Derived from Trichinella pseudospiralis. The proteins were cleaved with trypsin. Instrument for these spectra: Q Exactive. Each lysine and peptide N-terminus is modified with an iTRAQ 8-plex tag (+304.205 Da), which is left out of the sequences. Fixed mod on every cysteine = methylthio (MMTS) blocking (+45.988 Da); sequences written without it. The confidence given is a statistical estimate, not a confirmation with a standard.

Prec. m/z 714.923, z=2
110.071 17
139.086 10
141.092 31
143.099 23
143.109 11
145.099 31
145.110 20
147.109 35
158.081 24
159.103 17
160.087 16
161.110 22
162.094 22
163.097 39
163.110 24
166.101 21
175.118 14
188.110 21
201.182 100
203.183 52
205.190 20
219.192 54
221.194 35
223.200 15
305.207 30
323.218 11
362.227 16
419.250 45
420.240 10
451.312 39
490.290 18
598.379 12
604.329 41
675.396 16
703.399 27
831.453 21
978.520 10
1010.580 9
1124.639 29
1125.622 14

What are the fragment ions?
451.312,y1
598.379,y2
1010.580,y6
419.250,b1
490.290,b2
604.329,b3
703.399,b4
831.453,b5
978.520,b6
305.207,whole tag

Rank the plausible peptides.
- NANVQFK: 0.99

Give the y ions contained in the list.
y1, y2 and y6.

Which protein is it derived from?
Transforming growth factor-beta-induced protein ig-h3 (TGFBI, A0A0V1DUZ8), residues 265 to 271 (other genes whose proteins hold it: 1).

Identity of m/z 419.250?
m/z 419.250 is due to b1, that is, the first residue (N), charge 1+.

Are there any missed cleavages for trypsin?
Zero.